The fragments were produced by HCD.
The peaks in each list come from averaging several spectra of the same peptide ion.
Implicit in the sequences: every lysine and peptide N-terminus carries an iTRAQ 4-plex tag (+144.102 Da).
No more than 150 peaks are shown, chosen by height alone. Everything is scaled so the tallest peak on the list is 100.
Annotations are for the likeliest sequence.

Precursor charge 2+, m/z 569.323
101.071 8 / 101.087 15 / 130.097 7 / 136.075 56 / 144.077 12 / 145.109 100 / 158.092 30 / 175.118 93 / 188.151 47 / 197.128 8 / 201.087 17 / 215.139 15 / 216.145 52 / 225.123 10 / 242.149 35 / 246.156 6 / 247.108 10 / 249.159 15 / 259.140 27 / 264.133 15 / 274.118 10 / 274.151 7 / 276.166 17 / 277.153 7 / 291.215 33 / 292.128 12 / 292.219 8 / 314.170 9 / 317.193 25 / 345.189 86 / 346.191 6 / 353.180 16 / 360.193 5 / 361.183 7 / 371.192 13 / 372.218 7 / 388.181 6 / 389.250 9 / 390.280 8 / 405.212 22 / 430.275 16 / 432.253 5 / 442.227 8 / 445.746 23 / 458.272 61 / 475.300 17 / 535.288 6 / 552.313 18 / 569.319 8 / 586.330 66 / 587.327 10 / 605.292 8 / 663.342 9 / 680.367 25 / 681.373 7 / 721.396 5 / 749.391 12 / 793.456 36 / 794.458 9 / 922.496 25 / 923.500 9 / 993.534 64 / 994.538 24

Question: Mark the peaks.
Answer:
175.118 y1
276.166 y2
389.250 y3
552.313 y4
680.367 y5
793.456 y6
922.496 y7
216.145 b1
345.189 b2
458.272 b3
586.330 b4
749.391 b5
158.092 y1-NH3
259.140 y2-NH3
535.288 y4-NH3
663.342 y5-NH3
188.151 a1
317.193 a2
430.275 a3
721.396 a5
569.319 p²⁺
197.128 IT-H2O internal
215.139 IT internal
242.149 IQ internal
249.159 YI-CO internal
264.133 QY-CO internal
277.153 YI internal
292.128 QY internal
353.180 EIQ-H2O internal
371.192 EIQ internal
405.212 IQY internal
101.071 imm(Q)
136.075 imm(Y)
145.109 intact tag
346.191 b2+i
587.327 b4+i
681.373 y5+i
794.458 y6+i
923.500 y7+i

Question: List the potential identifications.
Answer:
- AEIQYITR (prob. 0.99)

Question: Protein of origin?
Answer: Trigger factor-like protein TIG, Chloroplastic (TIG, Q8S9L5), residues 540 to 547.